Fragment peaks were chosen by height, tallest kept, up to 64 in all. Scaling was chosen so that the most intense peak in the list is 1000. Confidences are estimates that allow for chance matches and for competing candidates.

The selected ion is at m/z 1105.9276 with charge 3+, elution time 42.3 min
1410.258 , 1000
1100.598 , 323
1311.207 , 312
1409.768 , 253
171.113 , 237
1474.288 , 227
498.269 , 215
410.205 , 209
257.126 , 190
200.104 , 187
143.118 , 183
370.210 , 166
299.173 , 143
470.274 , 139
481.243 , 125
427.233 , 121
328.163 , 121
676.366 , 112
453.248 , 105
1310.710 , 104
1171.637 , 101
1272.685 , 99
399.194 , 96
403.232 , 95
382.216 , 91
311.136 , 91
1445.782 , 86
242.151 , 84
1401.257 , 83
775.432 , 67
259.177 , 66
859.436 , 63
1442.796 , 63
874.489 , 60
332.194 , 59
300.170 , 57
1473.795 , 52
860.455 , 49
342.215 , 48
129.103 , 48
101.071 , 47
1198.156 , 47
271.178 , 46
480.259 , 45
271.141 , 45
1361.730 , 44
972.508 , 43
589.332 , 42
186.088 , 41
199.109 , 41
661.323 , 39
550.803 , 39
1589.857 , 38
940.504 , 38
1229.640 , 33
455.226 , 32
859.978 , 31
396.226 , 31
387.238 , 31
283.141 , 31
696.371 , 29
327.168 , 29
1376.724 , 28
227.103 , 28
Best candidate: AVAQGAPTPESTFVLEKFGLTAPEVVSSVAGQK 99%
Mods: none
Molecular formula: C149H239N37O48
Calculated monoisotopic mass: 3314.7398 Da
Error: +6.4 ppm
Bonds covered: 16 of 32
Protein: inorganic diphosphatase (ppaC, Q72BJ9)
Residues: 35-67
Protein's organism: Nitratidesulfovibrio vulgaris
Peak labels: 332.194 is y3 +GQK, 403.232 is y4 +A, 589.332 is y6 +SV, 676.366 is y7 +S, 775.432 is y8 +V, 1100.598 is y11 +PEV, 550.803 is y11^2+, 1171.637 is y12 +A, 1272.685 is y13 +T, 1442.796 is y15 +GL, 1589.857 is y16 +F, 1310.710 is y25^2+, 1473.795 is y29^2+, 171.113 is b2 +AV, 242.151 is b3 +A, 370.210 is b4 +Q, 427.233 is b5 +G, 498.269 is b6 +A, 696.371 is b8 +PT, 129.103 is y1-H2O, 410.205 is b5-NH3, 480.259 is b6-H2O, 481.243 is b6-NH3, 143.118 is a2, 342.215 is a4, 470.274 is a6, 186.088 is internal QG, 199.109 is internal PT, 200.104 is internal AQ, 227.103 is internal PE, 257.126 is internal AQG, 299.173 is internal VAQ, 327.168 is internal GAPT, 328.163 is internal AQGA, 661.323 is internal PESTFV, 101.071 is immonium Q, 1311.207 is y25^2+ M+1

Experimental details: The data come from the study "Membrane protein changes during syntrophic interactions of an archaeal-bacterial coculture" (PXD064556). Species listed for the study: Nitratidesulfovibrio vulgaris str. Hildenborough and Methanococcus maripaludis S2. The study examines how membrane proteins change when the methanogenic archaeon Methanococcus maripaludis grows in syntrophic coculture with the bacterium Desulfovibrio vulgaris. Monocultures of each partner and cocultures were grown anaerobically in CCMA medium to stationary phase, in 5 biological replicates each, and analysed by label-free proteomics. Experimental condition: material: whole cells; medium: CCMA medium, anaerobic, 37 °C; time: stationary phase. Cleaved with trypsin. Acquisition: HCD on Orbitrap Exploris 480.